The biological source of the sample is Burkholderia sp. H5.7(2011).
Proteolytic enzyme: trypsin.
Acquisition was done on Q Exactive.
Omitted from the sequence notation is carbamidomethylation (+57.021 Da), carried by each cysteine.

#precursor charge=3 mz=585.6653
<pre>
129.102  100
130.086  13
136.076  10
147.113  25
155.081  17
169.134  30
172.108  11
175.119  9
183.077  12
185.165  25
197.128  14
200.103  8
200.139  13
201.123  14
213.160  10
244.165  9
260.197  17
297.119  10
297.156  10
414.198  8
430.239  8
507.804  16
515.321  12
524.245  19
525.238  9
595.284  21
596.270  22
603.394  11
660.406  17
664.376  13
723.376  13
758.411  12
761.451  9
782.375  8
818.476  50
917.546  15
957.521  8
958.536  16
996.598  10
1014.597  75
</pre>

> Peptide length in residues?
Its length is 17 residues.

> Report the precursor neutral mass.
Neutral mass: 1753.974 Da; formula: (m/z − 1.00728) × 3.

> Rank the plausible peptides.
- QADLNAKPVGTGPFVLK - high

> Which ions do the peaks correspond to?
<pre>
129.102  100 y1-H2O+
130.086  13 y1-NH3+
136.076  10 ?
147.113  25 y1+
155.081  17 GP internal
169.134  30 PV-CO internal
172.108  11 a2+
175.119  9 ?
183.077  12 b2-NH3+
185.165  25 VL-CO internal
197.128  14 PV internal
200.103  8 b2+
200.139  13 AK internal
201.123  14 ?
213.160  10 VL internal
244.165  9 ?
260.197  17 y2+
297.119  10 b3-H2O+
297.156  10 ?
414.198  8 ADLN internal
430.239  8 ?
507.804  16 y10++
515.321  12 ?
524.245  19 b5-H2O+
525.238  9 ?
595.284  21 b6-H2O+
596.270  22 b6-NH3+
603.394  11 ?
660.406  17 y6+
664.376  13 ?
723.376  13 b7-H2O+
758.411  12 ?
761.451  9 y7+
782.375  8 ?
818.476  50 y8+
917.546  15 y9+
957.521  8 ?
958.536  16 ?
996.598  10 ?
1014.597  75 y10+
</pre>

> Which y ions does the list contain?
y1, y2, y6, y7, y8, y9 and y10.

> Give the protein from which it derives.
ABC transporter substrate-binding protein (E3D37_38525, A0AAX2RDU3, Burkholderia cepacia), residues 196 to 212 (shared; other genes: 19).

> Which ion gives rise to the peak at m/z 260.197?
Peak m/z 260.197 -> y2+: the last 2 residues (LK), charge 1+.

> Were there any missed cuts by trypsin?
None were missed.